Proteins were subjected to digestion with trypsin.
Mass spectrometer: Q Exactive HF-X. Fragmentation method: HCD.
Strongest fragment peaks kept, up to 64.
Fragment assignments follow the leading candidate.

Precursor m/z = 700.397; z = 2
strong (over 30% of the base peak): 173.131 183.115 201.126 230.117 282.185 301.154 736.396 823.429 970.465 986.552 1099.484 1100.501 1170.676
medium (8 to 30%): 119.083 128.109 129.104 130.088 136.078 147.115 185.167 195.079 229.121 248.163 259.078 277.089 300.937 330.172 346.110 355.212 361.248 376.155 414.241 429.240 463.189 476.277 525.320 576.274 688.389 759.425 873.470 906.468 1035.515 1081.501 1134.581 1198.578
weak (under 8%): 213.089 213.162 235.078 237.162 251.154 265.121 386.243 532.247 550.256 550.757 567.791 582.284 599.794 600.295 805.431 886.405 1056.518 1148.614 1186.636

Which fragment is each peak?
129.104 = y_1-H2O, 130.088 = y_1-NH3, 136.078 = imm Y, 147.115 = y_1, 201.126 = y_2-NH3, 213.089 = b_2-NH3, 230.117 = b_2, 301.154 = b_3, 355.212 = y_3, 386.243 = a_4, 414.241 = b_4, 525.320 = y_5, 688.389 = y_6, 759.425 = y_7, 873.470 = y_8, 986.552 = y_9, 1170.676 = y_11

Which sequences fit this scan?
TQAILNAYGLHAK
Chance of being right: 99%
Further peaks fit a co-eluting peptide: VTVEM(+15.99)SPYDLTK, charge 2, m/z 699.86; its peaks: 248.163 = y_2, 361.248 = y_3, 429.240 = b_4, 476.277 = y_4, 576.274 = b_5, 736.396 = y_6, 823.429 = y_7, 970.465 = y_8, 1198.578 = y_10